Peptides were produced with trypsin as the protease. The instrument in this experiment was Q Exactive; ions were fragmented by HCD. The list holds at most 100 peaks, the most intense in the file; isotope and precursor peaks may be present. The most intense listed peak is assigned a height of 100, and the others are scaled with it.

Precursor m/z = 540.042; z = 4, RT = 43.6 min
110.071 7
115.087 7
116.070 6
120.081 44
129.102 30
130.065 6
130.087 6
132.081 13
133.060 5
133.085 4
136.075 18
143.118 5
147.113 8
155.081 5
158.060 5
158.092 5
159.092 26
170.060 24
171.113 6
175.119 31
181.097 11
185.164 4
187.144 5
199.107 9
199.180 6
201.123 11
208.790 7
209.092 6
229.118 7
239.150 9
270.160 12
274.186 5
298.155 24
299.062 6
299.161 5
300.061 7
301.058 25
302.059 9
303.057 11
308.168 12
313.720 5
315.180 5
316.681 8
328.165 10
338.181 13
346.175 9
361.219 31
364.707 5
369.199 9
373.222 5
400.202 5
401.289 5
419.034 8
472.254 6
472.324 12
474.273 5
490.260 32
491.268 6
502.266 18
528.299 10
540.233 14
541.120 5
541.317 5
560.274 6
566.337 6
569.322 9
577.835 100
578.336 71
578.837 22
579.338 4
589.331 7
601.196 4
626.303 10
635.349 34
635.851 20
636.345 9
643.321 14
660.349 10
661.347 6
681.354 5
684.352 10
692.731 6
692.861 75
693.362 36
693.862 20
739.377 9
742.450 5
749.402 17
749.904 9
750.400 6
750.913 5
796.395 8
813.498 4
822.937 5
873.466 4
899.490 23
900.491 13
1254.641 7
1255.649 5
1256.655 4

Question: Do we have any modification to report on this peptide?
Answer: No, nothing to report.

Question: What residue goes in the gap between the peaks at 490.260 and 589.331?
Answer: The step is 99.071; valine (V) has residue mass 99.068 and matches it.

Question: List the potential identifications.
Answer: WKPTFIDDVRPVNVESVR (0.99)

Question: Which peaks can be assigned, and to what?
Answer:
- 175.119: y1
- 274.186: y2
- 361.219: y3
- 490.260: y4
- 589.331: y5
- 899.490: y8
- 528.299: y9^2
- 577.835: y10^2
- 635.349: y11^2
- 692.861: y12^2
- 749.402: y13^2
- 822.937: y14^2
- 873.466: y15^2
- 315.180: b2
- 158.092: b2^2
- 660.349: b5
- 472.254: y4-H2O
- 569.322: y10-NH3^2
- 684.352: y12-NH3^2
- 298.155: b2-NH3
- 643.321: b5-NH3
- 171.113: internal PT-CO
- 181.097: internal PT-H2O
- 199.107: internal PT
- 201.123: internal ID-CO
- 229.118: internal ID
- 328.165: internal PTF-H2O
- 346.175: internal PTF
- 474.273: internal KPTF
- 120.081: immonium F
- 159.092: immonium W
- 299.161: b2-NH3 iso1
- 491.268: y4 iso1
- 578.336: y10^2 iso1
- 578.837: y10^2 iso2
- 579.338: y10^2 iso3
- 635.851: y11^2 iso1
- 661.347: b5 iso1
- 693.362: y12^2 iso1
- 693.862: y12^2 iso2
- 749.904: y13^2 iso1
- 750.400: y13^2 iso2
- 900.491: y8 iso1

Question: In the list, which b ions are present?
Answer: b2 and b5.